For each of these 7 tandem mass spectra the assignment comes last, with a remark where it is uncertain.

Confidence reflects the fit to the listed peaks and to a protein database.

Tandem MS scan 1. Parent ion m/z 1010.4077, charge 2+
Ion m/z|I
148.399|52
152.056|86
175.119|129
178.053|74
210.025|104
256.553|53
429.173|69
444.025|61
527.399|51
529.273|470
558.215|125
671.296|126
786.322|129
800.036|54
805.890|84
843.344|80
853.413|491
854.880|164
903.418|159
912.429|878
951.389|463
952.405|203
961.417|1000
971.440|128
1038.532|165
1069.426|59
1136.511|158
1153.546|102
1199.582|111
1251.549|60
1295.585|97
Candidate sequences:
#1 SGS(ph)SQELDGKPSAS(ph)PQER, 45%
#2 S(ph)GSSQELDGKPSAS(ph)PQER, 35%
#3 SGS(ph)SQELDGKPS(ph)ASPQER, 10%
#4 SGSS(ph)QELDGKPSAS(ph)PQER, 5%
Explained peaks for the first candidate:
961.417  precursor-H3PO4 2+
853.413  y(8)-H3PO4
529.273  y(4)
951.389  y(8)
952.405  y(8) M+1
1038.532  y(10)-H3PO4
854.880  y(15) 2+
1136.511  y(10)
175.119  y(1)
786.322  b(8)-H3PO4
971.440  b(10)-H3PO4
671.296  b(7)-H3PO4
558.215  b(6)-H3PO4
805.890  y(15)-H3PO4 2+
843.344  b(9)-H3PO4
429.173  b(5)-H3PO4
1251.549  y(11)
1069.426  b(10)

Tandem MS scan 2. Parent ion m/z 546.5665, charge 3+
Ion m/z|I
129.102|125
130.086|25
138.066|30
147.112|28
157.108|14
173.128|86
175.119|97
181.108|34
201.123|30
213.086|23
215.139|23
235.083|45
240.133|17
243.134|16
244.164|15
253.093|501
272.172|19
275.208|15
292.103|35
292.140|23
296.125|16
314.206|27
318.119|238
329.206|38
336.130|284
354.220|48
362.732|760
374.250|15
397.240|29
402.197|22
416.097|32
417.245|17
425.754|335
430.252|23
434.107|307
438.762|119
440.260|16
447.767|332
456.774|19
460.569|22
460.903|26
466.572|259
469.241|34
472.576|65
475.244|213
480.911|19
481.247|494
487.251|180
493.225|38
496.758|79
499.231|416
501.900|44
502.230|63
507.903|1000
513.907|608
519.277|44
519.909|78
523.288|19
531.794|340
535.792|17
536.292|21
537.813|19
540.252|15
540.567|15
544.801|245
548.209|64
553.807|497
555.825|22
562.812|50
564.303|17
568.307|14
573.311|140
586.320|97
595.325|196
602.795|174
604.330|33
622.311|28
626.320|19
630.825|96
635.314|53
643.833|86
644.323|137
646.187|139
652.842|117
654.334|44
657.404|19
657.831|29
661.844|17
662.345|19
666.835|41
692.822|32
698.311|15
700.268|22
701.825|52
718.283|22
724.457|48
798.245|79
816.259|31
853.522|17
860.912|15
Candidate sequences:
#1 HDT(ph)PDTS(ph)PPRKAR, 90%
#2 HDT(ph)PDT(ph)SPPRKAR, 5%
Explained peaks for the first candidate:
362.732  y(6) 2+
513.907  precursor-H3PO4 3+
253.093  b(2)
553.807  y(10)-H3PO4 2+
447.767  y(8)-H3PO4 2+
434.107  b(3)
336.130  b(3)-H3PO4
602.795  y(10) 2+
646.187  b(5)
175.119  y(1)
496.758  y(8) 2+
548.209  b(5)-H3PO4
701.825  y(12)-H3PO4 2+
724.457  y(6)
354.220  y(6)-NH3 2+
235.083  b(2)-H2O
416.097  b(3)-H2O
816.259  b(7)-H3PO4
397.240  y(7)-H3PO4 2+
314.206  y(5) 2+
213.086  int. PD
402.197  y(10) 3+
374.250  y(3)
540.567  precursor-H2O 3+
157.108  y(1)-H2O

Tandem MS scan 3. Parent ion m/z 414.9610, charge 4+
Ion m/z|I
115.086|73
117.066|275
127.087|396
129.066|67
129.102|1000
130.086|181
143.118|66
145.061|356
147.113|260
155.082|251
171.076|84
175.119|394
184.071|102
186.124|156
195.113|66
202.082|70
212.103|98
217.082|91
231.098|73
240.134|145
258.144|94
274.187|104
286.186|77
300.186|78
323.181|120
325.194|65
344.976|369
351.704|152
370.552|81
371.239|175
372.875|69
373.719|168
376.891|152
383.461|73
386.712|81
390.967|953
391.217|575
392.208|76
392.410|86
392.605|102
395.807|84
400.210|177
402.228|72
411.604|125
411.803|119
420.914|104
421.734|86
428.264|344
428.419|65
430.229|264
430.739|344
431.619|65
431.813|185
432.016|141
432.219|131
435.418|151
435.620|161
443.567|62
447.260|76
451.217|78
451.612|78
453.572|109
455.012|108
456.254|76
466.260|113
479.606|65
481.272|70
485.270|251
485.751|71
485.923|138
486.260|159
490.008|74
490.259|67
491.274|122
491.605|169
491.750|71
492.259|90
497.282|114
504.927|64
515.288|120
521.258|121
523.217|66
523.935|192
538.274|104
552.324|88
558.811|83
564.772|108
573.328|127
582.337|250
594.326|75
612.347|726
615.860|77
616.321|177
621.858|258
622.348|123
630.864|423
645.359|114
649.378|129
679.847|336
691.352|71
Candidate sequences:
#1 SGGPPPKRST(ph)PSGPVR, 65%
#2 SGGPPPKRS(ph)TPSGPVR, 35%
Explained peaks for the first candidate:
612.347  y(6)
630.864  y(12)-H3PO4 2+
175.119  y(1)
145.061  b(2)
428.264  y(4)
679.847  y(12) 2+
117.066  a(2)
582.337  y(11)-H3PO4 2+
523.935  y(15) 3+
371.239  y(3)
486.260  y(13) 3+ M+1
186.124  y(3) 2+
485.923  y(13) 3+
515.288  y(5)
497.282  y(5)-H2O
453.572  y(12) 3+
274.187  y(2)
184.071  b(3)-H2O
212.103  int. GGP
202.082  b(3)
504.927  y(14) 3+

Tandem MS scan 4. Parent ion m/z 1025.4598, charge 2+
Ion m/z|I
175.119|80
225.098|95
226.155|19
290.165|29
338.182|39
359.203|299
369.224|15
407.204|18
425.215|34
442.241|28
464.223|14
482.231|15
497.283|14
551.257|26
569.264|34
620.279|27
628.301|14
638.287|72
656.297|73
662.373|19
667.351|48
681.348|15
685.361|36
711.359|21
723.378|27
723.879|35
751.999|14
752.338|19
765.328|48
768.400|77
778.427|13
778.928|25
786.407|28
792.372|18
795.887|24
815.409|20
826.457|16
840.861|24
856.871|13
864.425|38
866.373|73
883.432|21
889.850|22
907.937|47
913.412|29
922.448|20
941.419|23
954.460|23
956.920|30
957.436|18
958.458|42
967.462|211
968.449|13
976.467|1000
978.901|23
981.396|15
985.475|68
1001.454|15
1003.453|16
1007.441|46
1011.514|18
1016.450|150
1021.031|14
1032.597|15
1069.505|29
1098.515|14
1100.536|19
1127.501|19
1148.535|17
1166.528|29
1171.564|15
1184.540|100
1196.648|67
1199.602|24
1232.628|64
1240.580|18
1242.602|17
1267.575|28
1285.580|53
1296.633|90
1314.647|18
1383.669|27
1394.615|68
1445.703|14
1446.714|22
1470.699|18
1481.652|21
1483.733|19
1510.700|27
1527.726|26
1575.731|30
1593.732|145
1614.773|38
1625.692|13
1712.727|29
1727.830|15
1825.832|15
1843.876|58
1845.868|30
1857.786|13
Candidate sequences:
#1 HSLSGSSPGMKDTPQT(ph)PSR, 98%
Explained peaks:
976.467  precursor-H3PO4 2+
359.203  y(3)
1016.450  precursor-H2O 2+
1593.732  b(16)-H3PO4
1184.540  b(12)
225.098  b(2)
1296.633  y(12)-H3PO4
175.119  y(1)
768.400  y(7)-H3PO4
866.373  y(7)
656.297  b(7)
638.287  b(7)-H2O
1394.615  y(12)
1285.580  b(13)
667.351  y(6)-H3PO4
765.328  y(6)
907.937  y(18)-H3PO4 2+
338.182  b(3)
864.425  y(17)-H3PO4 2+
1614.773  y(16)-H3PO4
425.215  b(4)
569.264  b(6)
956.920  y(18) 2+
913.412  y(17) 2+
1712.727  y(16)
1166.528  b(12)-H2O
1069.505  b(11)
442.241  y(4)-H3PO4
1267.575  b(13)-H2O
1383.669  y(13)-H3PO4
1510.700  b(15)
1527.726  y(15)-H3PO4
551.257  b(6)-H2O
1199.602  y(11)-H3PO4
941.419  b(10)
883.432  y(8)-H3PO4
1481.652  y(13)
1470.699  y(14)-H3PO4
1011.514  y(9)-H3PO4
407.204  b(4)-H2O
957.436  y(18) 2+ M+1
792.372  b(9)-H2O
482.231  b(5)
981.396  y(8)
1727.830  y(17)-H3PO4
1825.832  y(17)
464.223  b(5)-H2O
628.301  a(7)
1625.692  y(15)
1857.786  b(18)-H2O
856.871  y(16) 2+

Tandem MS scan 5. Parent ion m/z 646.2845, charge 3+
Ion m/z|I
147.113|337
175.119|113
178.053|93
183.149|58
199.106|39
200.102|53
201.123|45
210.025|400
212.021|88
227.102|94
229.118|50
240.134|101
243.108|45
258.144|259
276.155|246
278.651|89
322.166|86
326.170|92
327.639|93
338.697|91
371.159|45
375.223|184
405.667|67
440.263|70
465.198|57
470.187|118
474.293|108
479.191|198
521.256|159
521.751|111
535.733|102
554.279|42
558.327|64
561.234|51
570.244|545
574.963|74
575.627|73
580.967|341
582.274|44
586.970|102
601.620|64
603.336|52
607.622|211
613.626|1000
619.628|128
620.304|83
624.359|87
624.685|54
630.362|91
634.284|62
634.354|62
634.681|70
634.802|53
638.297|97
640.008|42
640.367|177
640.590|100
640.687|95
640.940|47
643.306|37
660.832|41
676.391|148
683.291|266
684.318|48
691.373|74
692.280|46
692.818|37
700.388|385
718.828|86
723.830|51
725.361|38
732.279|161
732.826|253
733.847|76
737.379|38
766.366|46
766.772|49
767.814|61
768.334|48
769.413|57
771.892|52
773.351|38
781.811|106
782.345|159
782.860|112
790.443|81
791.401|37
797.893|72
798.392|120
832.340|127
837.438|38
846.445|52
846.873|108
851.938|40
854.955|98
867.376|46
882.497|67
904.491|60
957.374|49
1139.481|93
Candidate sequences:
#1 SSRRS(ph)SSELS(ph)PEVVEK, 40%
#2 SS(ph)RRSSSELS(ph)PEVVEK, 25%
#3 S(ph)SRRSSSELS(ph)PEVVEK, 20%
#4 SSRRSS(ph)SELS(ph)PEVVEK, 10%
Explained peaks for the first candidate:
613.626  precursor-H3PO4 3+
570.244  b(10)-H3PO4 2+
700.388  y(6)
147.113  y(1)
683.291  b(12)-H3PO4 2+
258.144  y(2)-H2O
732.826  b(13)-H3PO4 2+
276.155  y(2)
479.191  b(8) 2+
375.223  y(3)
732.279  b(12) 2+
470.187  b(8)-H2O 2+
846.873  b(15)-H3PO4 2+
474.293  y(4)
781.811  b(13) 2+
535.733  b(9) 2+
227.102  int. PE
327.639  b(5) 2+
1139.481  b(10)-H3PO4
326.170  int. PEV
278.651  b(5)-H3PO4 2+
322.166  b(6)-H3PO4 2+
405.667  b(7)-H2O 2+
882.497  y(8)-H3PO4
769.413  y(7)-H3PO4
603.336  y(5)
229.118  int. EV
957.374  b(8)
867.376  y(7)
371.159  b(6) 2+
201.123  int. EV-CO
554.279  int. PEVVE
199.106  int. PE-CO

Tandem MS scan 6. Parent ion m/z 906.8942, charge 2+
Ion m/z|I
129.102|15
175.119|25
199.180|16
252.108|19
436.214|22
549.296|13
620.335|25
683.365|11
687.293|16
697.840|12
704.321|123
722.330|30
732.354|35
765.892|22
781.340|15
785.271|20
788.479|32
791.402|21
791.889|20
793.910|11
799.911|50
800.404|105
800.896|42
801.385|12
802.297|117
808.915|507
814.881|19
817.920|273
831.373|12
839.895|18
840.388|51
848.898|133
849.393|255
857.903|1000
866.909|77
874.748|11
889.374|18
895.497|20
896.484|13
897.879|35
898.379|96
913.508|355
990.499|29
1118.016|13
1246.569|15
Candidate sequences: unknown

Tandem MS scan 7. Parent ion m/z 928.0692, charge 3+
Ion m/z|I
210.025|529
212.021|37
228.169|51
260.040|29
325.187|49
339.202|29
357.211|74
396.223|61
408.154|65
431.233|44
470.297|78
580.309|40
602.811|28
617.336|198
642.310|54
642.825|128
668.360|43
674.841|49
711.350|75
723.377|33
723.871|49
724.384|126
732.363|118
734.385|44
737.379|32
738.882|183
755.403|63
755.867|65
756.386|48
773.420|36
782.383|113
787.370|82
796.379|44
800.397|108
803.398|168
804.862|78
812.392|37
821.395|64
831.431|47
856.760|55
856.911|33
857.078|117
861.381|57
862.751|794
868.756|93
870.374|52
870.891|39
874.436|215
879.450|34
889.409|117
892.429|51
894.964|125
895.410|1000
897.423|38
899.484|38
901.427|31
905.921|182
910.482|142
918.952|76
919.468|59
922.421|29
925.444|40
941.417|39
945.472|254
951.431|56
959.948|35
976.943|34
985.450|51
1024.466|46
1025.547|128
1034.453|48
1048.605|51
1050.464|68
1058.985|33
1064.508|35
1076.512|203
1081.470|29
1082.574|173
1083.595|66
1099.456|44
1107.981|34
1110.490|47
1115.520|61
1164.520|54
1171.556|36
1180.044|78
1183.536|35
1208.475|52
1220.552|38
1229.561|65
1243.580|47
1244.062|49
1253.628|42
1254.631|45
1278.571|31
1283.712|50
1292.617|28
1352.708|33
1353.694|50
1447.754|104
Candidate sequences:
#1 KVELS(ph)ES(ph)EEDKGSKMAAADSVQQR, 98%
Explained peaks:
895.410  precursor-H3PO4 3+
945.472  y(9)
874.436  y(8)
1076.512  y(10)
617.336  y(5)
738.882  y(14) 2+
803.398  y(7)
732.363  y(6)
470.297  b(4)
804.862  b(14)-H3PO4 2+
357.211  b(3)
1164.520  y(21)-H3PO4 2+
870.374  b(15)-H3PO4 2+
1208.475  b(10)-H3PO4
228.169  b(2)
674.841  y(13) 2+
1034.453  b(19)-H3PO4 2+
1024.466  y(19)-H3PO4 2+
431.233  y(3)
668.360  b(6)-H3PO4
925.444  y(17) 2+
870.891  b(15)-H3PO4 2+ M+1
941.417  b(17)-H3PO4 2+
959.948  y(18)-H3PO4 2+
976.943  b(18)-H3PO4 2+
1278.571  y(23)-H3PO4 2+
339.202  b(3)-H2O
602.811  y(11) 2+

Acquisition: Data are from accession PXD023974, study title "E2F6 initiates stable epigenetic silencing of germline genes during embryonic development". Sample species: Mus musculus. The experiment used Q Exactive Plus as its mass spectrometer.